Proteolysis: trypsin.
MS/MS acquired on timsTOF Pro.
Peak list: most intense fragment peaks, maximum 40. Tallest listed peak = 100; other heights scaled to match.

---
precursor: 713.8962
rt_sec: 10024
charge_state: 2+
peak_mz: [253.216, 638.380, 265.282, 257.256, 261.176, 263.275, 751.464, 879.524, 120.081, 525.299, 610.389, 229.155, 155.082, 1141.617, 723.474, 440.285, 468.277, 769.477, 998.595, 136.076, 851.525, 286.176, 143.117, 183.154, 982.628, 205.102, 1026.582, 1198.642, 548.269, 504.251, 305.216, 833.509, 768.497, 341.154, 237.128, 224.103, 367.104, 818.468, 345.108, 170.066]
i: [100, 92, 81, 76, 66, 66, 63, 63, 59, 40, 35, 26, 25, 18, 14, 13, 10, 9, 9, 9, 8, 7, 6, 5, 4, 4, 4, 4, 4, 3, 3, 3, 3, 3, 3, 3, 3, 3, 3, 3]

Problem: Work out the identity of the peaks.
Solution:
y2: 229.155
y3: 286.176
y5: 548.269
b1: 468.277
b2: 525.299
b3: 638.380
b4: 751.464
b5: 879.524
b6: 1026.582
b7: 1141.617
b8: 1198.642
a1: 440.285
a3: 610.389
a4: 723.474
a5: 851.525
a6: 998.595
GP internal: 155.082
immonium F: 120.081
immonium Y: 136.076
whole tag: 305.216

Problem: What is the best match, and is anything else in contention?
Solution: [TMTpro]-YGILQFDGPL
Assignment confidence: firm

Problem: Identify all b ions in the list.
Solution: b1, b2, b3, b4, b5, b6, b7 and b8.